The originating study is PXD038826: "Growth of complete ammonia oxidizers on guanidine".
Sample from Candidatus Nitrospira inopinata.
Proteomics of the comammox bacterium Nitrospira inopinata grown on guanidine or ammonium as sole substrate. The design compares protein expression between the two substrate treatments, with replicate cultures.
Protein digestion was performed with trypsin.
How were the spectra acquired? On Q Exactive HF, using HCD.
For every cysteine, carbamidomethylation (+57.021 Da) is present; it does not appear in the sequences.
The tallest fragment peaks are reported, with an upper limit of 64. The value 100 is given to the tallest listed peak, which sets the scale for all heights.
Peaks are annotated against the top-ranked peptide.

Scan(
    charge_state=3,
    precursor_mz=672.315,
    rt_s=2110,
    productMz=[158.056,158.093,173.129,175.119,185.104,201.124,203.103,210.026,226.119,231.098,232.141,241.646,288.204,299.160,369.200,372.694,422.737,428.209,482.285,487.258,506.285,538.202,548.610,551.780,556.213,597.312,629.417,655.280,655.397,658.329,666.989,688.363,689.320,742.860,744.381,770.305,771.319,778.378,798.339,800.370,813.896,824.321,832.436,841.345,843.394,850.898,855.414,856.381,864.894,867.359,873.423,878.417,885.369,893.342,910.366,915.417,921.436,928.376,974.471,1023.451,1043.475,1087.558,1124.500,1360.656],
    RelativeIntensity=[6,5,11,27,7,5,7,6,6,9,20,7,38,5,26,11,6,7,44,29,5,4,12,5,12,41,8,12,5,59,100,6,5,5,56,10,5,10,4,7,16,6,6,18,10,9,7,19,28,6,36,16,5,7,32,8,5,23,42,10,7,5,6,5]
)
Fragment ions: y1 +R 175.119, y2 +G 232.141, y3 +H 369.200, y3++ 185.104, y4 +L 482.285, y4++ 241.646, y5 +D 597.312, y5++ 299.160, y6 +F 744.381, y6++ 372.694, y7 +E 873.423, y8 +T 974.471, y9 +L 1087.558, y12 +DAS 1360.656, b1 +(carb)-N 158.056, b5 556.213, b6 +V 655.280, b7 +D 770.305, b8 +A 841.345, b9 +S 928.376, y1-NH3 158.093, y7-H2O 855.414, y7-H2O++ 428.209, b5-H2O 538.202, b8-NH3 824.321, b9-H2O 910.366, b10-H2O 1023.451, b11-H2O 1124.500, SL-CO internal 173.129, SL internal 201.124, TE-CO internal 203.103, TE internal 231.098
Leading candidate: (carb)-NSSSHVDASLTEFDLHGR
Estimated confidence: probable
Calculated mass: 2013.9140 Da
Share of listed intensity explained: 53%
Source protein: Uncharacterized protein (NITINOP_1648, A0A0S4KS99)
Position in protein: 99-116
Measured neutral mass: 2013.923 Da
Order taken from the database: S2-H5